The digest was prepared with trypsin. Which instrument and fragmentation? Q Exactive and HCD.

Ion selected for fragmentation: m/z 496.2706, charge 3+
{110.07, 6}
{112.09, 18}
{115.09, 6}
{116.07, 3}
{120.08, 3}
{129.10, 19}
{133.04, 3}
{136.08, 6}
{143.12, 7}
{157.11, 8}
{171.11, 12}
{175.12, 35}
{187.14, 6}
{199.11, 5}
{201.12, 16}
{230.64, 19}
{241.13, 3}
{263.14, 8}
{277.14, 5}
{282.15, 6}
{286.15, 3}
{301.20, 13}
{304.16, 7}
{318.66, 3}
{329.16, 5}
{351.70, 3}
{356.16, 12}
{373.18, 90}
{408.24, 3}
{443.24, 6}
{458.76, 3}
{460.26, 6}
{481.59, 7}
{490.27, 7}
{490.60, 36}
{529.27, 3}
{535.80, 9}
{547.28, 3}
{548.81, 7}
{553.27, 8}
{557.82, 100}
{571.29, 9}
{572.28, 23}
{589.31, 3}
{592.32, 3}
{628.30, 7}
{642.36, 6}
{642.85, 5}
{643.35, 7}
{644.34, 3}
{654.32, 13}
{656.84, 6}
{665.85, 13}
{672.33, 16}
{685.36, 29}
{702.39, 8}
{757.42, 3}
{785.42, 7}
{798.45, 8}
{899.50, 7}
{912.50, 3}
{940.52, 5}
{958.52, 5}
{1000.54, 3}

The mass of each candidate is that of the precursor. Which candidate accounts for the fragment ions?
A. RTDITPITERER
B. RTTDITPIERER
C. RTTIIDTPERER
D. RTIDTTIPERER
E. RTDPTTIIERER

E, RTDPTTIIERER. Matched b and y ions: 10 for A, 11 for B, 8 for C, 8 for D and 18 for E.

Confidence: confident
Marked peaks: 112.09 (R-NH3 immonium), 157.11 (y(1)-H2O), 171.11 (internal PT-CO), 175.12 (y(1)), 199.11 (internal PT), 230.64 (y(3)++), 241.13 (b(2)-NH3), 277.14 (b(5)-H2O++), 286.15 (b(5)++), 304.16 (y(2)), 351.70 (y(5)++), 356.16 (b(3)-NH3), 373.18 (b(3)), 408.24 (y(6)++), 443.24 (y(3)-NH3), 458.76 (y(7)++), 460.26 (y(3)), 490.27 (precursor-H2O+++), 490.60 (precursor-NH3+++), 548.81 (y(9)-H2O++), 553.27 (b(5)-H2O), 557.82 (y(9)++), 571.29 (b(5)), 572.28 (y(4)-NH3), 589.31 (y(4)), 592.32 (b(10)++), 644.34 (a(6)), 654.32 (b(6)-H2O), 656.84 (b(11)++), 665.85 (y(11)++), 672.33 (b(6)), 685.36 (y(5)-NH3), 702.39 (y(5)), 757.42 (a(7)), 785.42 (b(7)), 798.45 (y(6)-NH3), 899.50 (y(7)-NH3), 1000.54 (y(8)-NH3)